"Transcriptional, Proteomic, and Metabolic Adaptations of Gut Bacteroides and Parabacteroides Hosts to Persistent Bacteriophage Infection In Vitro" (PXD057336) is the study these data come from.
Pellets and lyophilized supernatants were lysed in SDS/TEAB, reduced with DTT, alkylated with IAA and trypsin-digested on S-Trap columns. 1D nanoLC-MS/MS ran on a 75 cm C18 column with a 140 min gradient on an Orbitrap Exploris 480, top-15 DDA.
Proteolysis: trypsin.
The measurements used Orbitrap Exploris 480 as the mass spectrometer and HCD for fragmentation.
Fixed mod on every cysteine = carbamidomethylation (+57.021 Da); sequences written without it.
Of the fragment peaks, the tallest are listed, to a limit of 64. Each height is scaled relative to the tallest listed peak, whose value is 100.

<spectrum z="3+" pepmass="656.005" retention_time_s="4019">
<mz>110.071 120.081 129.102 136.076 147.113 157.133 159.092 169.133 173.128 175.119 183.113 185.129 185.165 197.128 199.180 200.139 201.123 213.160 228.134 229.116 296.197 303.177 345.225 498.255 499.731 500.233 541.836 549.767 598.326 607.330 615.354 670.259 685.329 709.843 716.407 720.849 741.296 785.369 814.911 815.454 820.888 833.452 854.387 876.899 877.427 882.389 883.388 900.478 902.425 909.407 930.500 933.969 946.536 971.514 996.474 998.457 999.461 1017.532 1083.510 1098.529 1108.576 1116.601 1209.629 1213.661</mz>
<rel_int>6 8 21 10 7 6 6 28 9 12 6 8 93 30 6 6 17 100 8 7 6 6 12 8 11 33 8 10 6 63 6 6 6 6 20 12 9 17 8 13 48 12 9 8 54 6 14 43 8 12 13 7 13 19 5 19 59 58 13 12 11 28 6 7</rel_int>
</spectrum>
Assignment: VLIAEACTHAPLTEDIGR (confident, 99%)
PTMs: only the fixed ones; Formula: C84H140N24O28S; Share of listed intensity explained: 40%; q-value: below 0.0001
Annotation:
110.071,Imm-H
175.119,y1
185.165,a2
213.160,b2
345.225,y3
498.255,b9++
685.329,y12++
720.849,y13++
785.369,y14++
820.888,y15++
877.427,y16++
900.478,y8
933.969,y17++
971.514,y9
1108.576,y10
1209.629,y11
Another precursor seems to contribute: VPVSDVTQALAGR/2 at m/z 656.87, with b2 197.128, b3 296.197, y3 303.177, y6 615.354, y7 716.407, y9 930.500, y10 1017.532, y11 1116.601, y12 1213.661